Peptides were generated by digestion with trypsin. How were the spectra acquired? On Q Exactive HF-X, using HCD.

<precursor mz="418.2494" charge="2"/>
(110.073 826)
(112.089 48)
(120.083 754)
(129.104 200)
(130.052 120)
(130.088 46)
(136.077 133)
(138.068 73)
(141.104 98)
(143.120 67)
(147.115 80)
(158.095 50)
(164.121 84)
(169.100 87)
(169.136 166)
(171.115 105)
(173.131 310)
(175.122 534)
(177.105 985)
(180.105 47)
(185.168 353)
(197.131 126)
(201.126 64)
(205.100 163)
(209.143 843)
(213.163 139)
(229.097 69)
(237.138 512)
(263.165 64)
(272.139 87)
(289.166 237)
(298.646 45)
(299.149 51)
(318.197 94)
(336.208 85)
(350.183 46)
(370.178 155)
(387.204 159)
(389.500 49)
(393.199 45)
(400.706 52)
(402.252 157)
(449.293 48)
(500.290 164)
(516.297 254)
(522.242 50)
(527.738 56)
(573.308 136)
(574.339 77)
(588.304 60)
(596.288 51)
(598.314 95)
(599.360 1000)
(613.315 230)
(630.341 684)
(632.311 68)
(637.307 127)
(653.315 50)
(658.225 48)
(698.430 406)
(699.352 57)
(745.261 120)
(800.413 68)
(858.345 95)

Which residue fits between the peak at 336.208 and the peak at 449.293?
A gap of 113.085 fits leucine or isoleucine (L/I), residue mass 113.084.

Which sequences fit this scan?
{"HVVIPDR": "confident"}

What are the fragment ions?
y5 at 599.360, a2 at 209.143, immonium H at 110.073, y1 at 175.122, b2 at 237.138, y6 at 698.430, internal-VI-CO at 185.168, y4 at 500.290, y3 at 387.204, y3-NH3 at 370.178, internal-VI at 213.163, b3-H2O at 318.197, y2-H2O at 272.139, b3 at 336.208, y1-NH3 at 158.095, b4 at 449.293, immonium R-NH3 at 112.089